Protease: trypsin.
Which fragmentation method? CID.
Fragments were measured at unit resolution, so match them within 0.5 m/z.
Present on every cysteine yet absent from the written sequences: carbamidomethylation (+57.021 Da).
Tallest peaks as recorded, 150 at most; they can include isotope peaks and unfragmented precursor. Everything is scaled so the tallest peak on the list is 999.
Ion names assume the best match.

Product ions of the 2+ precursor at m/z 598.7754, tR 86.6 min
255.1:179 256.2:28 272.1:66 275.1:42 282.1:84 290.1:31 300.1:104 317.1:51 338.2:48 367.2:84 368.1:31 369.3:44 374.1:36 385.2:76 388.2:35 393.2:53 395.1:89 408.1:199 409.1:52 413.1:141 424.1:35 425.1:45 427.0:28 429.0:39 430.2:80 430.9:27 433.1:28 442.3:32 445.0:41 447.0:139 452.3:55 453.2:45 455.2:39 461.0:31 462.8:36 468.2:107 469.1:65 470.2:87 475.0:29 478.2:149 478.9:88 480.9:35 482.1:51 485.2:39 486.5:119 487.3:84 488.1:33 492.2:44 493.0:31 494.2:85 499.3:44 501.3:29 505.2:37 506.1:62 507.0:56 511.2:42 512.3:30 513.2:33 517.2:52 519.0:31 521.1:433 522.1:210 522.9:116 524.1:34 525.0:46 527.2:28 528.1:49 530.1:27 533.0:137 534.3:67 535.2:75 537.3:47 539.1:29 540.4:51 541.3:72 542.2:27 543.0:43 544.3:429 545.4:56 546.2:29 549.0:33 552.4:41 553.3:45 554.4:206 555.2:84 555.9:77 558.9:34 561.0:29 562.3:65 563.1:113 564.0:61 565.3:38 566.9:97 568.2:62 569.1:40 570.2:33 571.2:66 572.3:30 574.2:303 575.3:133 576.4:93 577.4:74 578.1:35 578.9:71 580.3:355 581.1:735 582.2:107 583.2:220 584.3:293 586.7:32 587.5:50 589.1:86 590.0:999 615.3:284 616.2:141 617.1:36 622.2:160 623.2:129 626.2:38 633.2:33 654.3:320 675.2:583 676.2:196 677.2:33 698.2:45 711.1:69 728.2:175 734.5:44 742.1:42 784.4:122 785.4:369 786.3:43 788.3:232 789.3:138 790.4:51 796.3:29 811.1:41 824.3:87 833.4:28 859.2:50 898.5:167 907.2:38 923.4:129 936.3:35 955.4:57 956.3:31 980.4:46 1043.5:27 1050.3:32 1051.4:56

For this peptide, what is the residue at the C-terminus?
Arginine (R)

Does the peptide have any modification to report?
Yes. Reportable: cyclisation to pyroglutamate on the N-terminus and oxidation on M5.

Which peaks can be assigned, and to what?
y2 (290.1), y4 (494.2), y5 (581.1), y6 (728.2), y7 (859.2), y7++ (430.2), b3 (338.2), b8 (907.2), y5-H2O (563.1), precursor-H2O++ (590.0), y5 13C (582.2)

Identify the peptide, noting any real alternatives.
#1 (-17.03)-QLLMM(+15.99)SGFDR (very high, 98%)